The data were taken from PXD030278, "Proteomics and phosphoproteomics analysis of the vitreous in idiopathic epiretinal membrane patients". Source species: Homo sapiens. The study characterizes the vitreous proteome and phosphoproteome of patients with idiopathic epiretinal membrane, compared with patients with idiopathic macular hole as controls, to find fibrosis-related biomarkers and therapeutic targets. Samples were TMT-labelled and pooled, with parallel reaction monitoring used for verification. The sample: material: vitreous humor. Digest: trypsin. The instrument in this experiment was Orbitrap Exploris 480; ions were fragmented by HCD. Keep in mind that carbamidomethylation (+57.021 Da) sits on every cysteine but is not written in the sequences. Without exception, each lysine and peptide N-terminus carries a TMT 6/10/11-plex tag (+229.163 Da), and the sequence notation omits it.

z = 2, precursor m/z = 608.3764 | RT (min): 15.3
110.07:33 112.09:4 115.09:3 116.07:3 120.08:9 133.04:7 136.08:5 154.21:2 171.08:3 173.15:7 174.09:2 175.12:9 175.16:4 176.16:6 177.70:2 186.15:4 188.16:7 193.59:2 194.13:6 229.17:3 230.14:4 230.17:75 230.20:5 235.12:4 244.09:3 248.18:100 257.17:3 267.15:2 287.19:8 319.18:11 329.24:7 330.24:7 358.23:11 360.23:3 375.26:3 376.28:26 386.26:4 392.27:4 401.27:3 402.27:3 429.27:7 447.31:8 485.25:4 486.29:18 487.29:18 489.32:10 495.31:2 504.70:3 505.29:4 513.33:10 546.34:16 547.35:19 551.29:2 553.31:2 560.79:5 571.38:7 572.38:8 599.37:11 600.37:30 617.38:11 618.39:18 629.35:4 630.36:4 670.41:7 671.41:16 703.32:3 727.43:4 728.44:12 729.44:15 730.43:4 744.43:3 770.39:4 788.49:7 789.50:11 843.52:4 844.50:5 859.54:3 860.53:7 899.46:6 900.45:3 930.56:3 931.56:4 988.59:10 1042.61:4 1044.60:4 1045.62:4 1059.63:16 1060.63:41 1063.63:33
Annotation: 376.28: y1 | 489.32: y2 | 546.34: y3 | 617.38: y4 | 287.19: b1 | 358.23: b2 | 429.27: b3 | 486.29: b4 | 599.37: b5 | 670.41: b6 | 727.43: b7 | 330.24: a2 | 401.27: a3 | 571.38: a5 | 230.17: cleaved tag
Matches:
#1 GAAGIAGP[+15.9949]K, probable, 90%
Mods: oxidation on P8
Error: -0.5 ppm
Cleavages seen: 8 of 8
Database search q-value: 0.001
Taxon: Homo sapiens
Order not fixed by the main ion series: none